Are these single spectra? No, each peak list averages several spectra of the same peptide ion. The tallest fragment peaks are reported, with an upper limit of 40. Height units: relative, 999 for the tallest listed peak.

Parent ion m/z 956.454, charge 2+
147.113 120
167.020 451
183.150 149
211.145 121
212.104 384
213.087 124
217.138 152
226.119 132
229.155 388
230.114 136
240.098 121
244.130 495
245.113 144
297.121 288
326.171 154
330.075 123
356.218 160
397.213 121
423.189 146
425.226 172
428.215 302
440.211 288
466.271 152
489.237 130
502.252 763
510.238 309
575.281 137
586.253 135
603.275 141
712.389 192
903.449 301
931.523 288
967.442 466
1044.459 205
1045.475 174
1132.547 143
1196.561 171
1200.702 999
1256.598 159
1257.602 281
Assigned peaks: y1 +K (147.113); y8 (967.442); y10 +TQ (1196.561); b2 +NP (212.104); b4 +DL (440.211); b5 +Y (603.275); y8-CH4SO (903.449); y10-CH4SO (1132.547); b4-NH3 (423.189); b5-NH3 (586.253); a5 (575.281)
Likeliest peptide: NPDLYLTQPSLM(ox)NMMK
ID confidence: 35%
Also possible: NPDLYLTQPSLMNM(ox)MK (30%); NPDLYLTQPSLMNMM(ox)K (25%)
Same sequence; the site is what is uncertain.

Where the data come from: Sample species: Escherichia coli. Ion dissociation was performed by HCD.